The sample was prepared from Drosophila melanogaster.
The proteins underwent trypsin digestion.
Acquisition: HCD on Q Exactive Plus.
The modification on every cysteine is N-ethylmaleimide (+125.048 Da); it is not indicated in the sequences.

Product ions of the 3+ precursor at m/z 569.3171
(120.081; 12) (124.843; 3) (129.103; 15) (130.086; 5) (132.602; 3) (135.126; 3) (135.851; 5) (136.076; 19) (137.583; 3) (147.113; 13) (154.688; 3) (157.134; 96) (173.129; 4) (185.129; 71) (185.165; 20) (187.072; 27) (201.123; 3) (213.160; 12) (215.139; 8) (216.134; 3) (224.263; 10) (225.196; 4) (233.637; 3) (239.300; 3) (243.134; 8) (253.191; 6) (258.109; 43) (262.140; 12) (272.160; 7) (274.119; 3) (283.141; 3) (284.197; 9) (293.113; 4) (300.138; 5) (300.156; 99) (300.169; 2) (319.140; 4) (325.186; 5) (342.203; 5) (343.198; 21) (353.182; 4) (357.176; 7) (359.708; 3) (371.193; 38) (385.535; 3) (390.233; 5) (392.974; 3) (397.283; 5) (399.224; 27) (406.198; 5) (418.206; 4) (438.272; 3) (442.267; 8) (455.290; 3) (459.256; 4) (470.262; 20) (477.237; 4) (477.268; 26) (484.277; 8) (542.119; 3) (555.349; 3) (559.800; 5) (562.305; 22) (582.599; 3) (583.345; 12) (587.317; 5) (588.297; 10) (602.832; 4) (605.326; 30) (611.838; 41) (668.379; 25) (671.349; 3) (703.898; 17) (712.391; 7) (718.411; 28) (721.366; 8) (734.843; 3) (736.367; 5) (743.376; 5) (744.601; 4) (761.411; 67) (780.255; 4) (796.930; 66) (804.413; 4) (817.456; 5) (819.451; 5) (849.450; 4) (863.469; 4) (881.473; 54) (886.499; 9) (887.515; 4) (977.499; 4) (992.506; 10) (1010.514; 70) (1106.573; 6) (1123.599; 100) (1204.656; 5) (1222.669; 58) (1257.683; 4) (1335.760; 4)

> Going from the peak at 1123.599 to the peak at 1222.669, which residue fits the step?
The spacing of 99.070 matches valine (V), whose residue mass is 99.068.

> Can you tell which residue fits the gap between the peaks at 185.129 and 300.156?
It works out to 115.027, which fits aspartate (D) (residue mass 115.027).

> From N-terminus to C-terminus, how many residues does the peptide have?
The peptide is 15 residues long.

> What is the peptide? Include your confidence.
- IADAIVLEYLQSKDK (secure)

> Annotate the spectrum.
147.113: y1
262.140: y2
390.233: y3
477.268: y4
605.326: y5
718.411: y6
359.708: y6++
881.473: y7
1010.514: y8
1123.599: y9
562.305: y9++
1222.669: y10
611.838: y10++
1335.760: y11
668.379: y11++
703.898: y12++
761.411: y13++
796.930: y14++
185.129: b2
300.156: b3
371.193: b4
484.277: b5
583.345: b6
129.103: y1-H2O
130.086: y1-NH3
459.256: y4-H2O
587.317: y5-H2O
588.297: y5-NH3
863.469: y7-H2O
992.506: y8-H2O
1106.573: y9-NH3
1204.656: y10-H2O
602.832: y10-H2O++
353.182: b4-H2O
157.134: a2
272.160: a3
343.198: a4
555.349: a6
185.165: internal IV-CO
187.072: internal AD
213.160: internal IV
215.139: internal LE-CO
216.134: internal SK
243.134: internal LE
258.109: internal ADA
284.197: internal AIV
293.113: internal EY
342.203: internal VLE
397.283: internal AIVL
399.224: internal DAIV
406.198: internal LEY
136.076: imm(Y)

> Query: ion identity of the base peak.
For m/z 1123.599, the assignment is y9: the last 9 residues (LEYLQSKDK), charge 1+.

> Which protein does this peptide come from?
Nopp140, isoform E (Nopp140, M9PFZ1), residues 7 to 21.